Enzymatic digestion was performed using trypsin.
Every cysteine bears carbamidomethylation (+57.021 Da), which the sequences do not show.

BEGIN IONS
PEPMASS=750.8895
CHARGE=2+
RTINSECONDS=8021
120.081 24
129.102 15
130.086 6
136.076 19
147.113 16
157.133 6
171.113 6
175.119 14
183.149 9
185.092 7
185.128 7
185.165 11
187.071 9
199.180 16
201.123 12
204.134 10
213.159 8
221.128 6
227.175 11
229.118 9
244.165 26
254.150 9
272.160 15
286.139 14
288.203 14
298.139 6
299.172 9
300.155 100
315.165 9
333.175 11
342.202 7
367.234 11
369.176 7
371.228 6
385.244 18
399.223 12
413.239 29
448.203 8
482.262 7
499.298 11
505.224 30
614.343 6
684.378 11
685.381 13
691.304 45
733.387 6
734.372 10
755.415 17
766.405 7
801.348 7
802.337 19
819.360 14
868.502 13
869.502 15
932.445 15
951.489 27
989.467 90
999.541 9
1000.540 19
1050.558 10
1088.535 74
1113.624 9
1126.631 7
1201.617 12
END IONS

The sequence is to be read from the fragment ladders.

Precursor (2+) at m/z 750.8895: neutral mass 1499.764 Da.

From the C-terminus, the y series, with water plus one proton (19.018) as its origin:
y1 147.113: +128.095 = K
y2 204.134: +57.021 = G
y3 333.175: +129.041 = E
y4 448.203: +115.028 = D
y5 505.224: +57.021 = G
y6 691.304: +186.080 = W
y7 819.360: +128.056 = Q
y8 932.445: +113.085 = L/I
y9 989.467: +57.022 = G
y10 1088.535: +99.068 = V
y11 1201.617: +113.082 = L/I
Gap from the last y ion to MH+: 299.15 = a mass that would fit L/I + W

The b series goes from the N-terminus, and its starting value is a proton (1.007):
b 187.071: +186.064 = a mass that would fit W, or A + D, or E + G
b 300.155: +113.084 = L/I
b 413.239: +113.084 = L/I

From these steps alone: {186.064}LLVGLQWGDEGK. L is written for L/I.

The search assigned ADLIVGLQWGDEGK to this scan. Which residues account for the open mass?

186.064 = AD (calculated 186.064)
Its calculated mass is 1499.762 Da, and the precursor gives 1499.764.

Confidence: near certain, 98%
Explained peaks: y1 = 147.11, y2 = 204.13, y3 = 333.18, y4 = 448.20, y5 = 505.22, y6 = 691.30, y7 = 819.36, y8 = 932.45, y9 = 989.47, y10 = 1088.54, y11 = 1201.62, b2 = 187.07, b3 = 300.16, b4 = 413.24, y1-H2O = 129.10, y1-NH3 = 130.09, y3-H2O = 315.17, y7-H2O = 801.35, y7-NH3 = 802.34, a3 = 272.16, a4 = 385.24, internal GL = 171.11, internal IV-CO = 185.17, internal LI-CO = 199.18, internal DL-CO = 201.12, internal IV = 213.16, internal LI = 227.18, internal DL = 229.12, internal GLQ = 299.17, internal DLI = 342.20